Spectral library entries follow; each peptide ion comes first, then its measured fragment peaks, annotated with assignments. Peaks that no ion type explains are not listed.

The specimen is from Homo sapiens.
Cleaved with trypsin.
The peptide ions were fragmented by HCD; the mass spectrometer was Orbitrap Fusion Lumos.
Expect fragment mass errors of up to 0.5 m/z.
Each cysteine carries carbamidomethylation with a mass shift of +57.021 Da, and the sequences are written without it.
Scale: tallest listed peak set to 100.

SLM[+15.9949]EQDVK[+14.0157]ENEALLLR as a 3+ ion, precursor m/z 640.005
201.10 23 b2
288.18 9 y2
330.08 6 b3-H2O
348.18 8 b3
401.18 9 y3
514.25 10 y4
550.36 18 y9++
585.31 16 y5
600.13 74 y10++
657.69 43 y11++
714.40 7 y6
721.78 47 y12++
786.32 100 y13++
810.37 6 y7-H2O
859.62 68 y14++
957.49 13 y8
1099.61 6 y9
Confidence in the match: high, 85%

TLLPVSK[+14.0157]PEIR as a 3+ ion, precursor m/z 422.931
215.12 29 b2
288.18 27 y2
313.93 13 y8+++
372.23 15 y6++
470.39 100 y8++
497.25 2 y4-NH3
514.28 25 y4
515.40 6 y4 isotope
526.92 25 y9++
656.44 5 y5
743.41 32 y6
842.41 13 y7
843.50 5 y7 isotope
939.51 7 y8
940.43 3 y8 isotope
Confidence in the match: high, 90%